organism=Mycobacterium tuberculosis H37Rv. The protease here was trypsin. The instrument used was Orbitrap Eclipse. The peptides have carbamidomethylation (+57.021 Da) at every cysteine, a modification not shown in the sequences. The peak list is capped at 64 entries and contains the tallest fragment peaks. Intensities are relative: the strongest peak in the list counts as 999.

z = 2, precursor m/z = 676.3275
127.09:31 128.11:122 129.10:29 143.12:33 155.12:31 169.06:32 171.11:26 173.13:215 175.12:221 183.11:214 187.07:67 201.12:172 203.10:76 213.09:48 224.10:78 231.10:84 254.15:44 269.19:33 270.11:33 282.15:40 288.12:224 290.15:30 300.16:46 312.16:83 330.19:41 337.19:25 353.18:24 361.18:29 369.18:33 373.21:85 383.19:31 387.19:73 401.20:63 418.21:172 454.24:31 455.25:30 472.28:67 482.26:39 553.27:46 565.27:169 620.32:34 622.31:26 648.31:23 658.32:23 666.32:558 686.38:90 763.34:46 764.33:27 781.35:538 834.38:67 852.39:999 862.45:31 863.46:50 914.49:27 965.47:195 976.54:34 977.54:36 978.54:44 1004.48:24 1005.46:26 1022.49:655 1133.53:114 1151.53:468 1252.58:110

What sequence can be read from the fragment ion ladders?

The neutral mass calculated from the precursor m/z 676.3275 and charge 2+ is 1350.640 Da.

y series, reading in from the C-terminus, initial value water plus a proton (19.018):
y1 175.12: +156.10 = R
y2 290.15: +115.03 = D
y3 361.18: +71.03 = A
y4 418.21: +57.03 = G
y5 565.27: +147.06 = F
y6 666.32: +101.05 = T
y7 781.35: +115.03 = D
y8 852.39: +71.04 = A
y9 965.47: +113.08 = L/I
y10 1022.49: +57.02 = G
y11 1151.53: +129.04 = E
y12 1252.58: +101.05 = T
From: last y ion; to: whole peptide (MH+); difference: 99.07 = V

The b series is read from the N-terminus and starts from a proton (1.007):
b2 201.12: +200.11 = a gap (could be L/I + S, or T + V, in either order)
b? 387.19: +186.07 = a gap (could be W, or A + D, or E + G, in either order)

With a calculated mass of 1350.642 Da, VTEGLADTFGADR is the matched peptide. The mass differences alone cannot distinguish L from I.

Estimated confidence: 0.99
Peaks accounted for: 143.12 -> internal-GL-CO, 169.06 -> internal-EG-H2O, 171.11 -> internal-GL, 173.13 -> a2, 175.12 -> y1, 183.11 -> b2-H2O, 187.07 -> internal-EG, 201.12 -> b2, 203.10 -> internal-TE-CO, 213.09 -> internal-TE-H2O, 231.10 -> internal-TE, 270.11 -> internal-TEG-H2O, 282.15 -> internal-EGL-H2O, 288.12 -> internal-TEG, 290.15 -> y2, 300.16 -> internal-EGL, 312.16 -> b3-H2O, 361.18 -> y3, 369.18 -> b4-H2O, 387.19 -> b4, 401.20 -> internal-TEGL, 418.21 -> y4, 482.26 -> b5-H2O, 565.27 -> y5, 648.31 -> y6-H2O, 666.32 -> y6, 763.34 -> y7-H2O, 781.35 -> y7, 834.38 -> y8-H2O, 852.39 -> y8, 965.47 -> y9, 1004.48 -> y10-H2O, 1005.46 -> y10-NH3, 1022.49 -> y10, 1133.53 -> y11-H2O, 1151.53 -> y11, 1252.58 -> y12